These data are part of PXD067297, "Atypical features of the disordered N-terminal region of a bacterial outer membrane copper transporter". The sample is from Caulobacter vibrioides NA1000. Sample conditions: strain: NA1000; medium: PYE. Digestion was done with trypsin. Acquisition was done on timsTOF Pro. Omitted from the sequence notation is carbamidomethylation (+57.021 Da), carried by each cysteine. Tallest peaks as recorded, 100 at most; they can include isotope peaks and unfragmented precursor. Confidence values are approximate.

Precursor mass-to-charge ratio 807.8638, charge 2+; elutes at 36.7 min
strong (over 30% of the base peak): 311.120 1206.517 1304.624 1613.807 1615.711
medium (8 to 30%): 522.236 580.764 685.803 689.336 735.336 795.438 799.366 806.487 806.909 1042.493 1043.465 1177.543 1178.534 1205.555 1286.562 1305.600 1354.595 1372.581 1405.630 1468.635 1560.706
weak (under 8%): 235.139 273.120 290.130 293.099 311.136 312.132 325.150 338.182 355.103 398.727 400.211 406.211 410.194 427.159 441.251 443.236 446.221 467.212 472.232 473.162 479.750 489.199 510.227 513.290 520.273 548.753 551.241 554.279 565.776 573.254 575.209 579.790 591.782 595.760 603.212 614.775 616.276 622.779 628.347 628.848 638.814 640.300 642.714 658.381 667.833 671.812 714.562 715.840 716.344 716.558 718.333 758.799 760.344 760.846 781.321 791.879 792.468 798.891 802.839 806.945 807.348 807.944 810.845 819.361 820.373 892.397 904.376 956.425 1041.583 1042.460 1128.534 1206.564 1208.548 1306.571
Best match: LMQDQAFHAYVYE (confidence 0.95)
Modifications: none
Bond coverage: 5 of 12
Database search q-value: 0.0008
Protein match: UTP--glucose-1-phosphate uridylyltransferase (CCNA_03752, A0A0H3CCD6)
Position in protein: 246-258
Taxon: Caulobacter vibrioides
Neutral mass: 1613.713 Da
Specificity: one end was not made by the enzyme
Residues the ladder does not order: L1-M2, Q3-Q5, A6-A9, Y12-E13
Ion assignments:
ion	m/z
y2	311.120
y3	410.194
y4	573.254
b5	616.276
y11^2	685.803
prec-NH3^2	799.366
b9	1042.493
a10	1177.543
b10	1205.555
b10 isotope	1206.564
b11	1304.624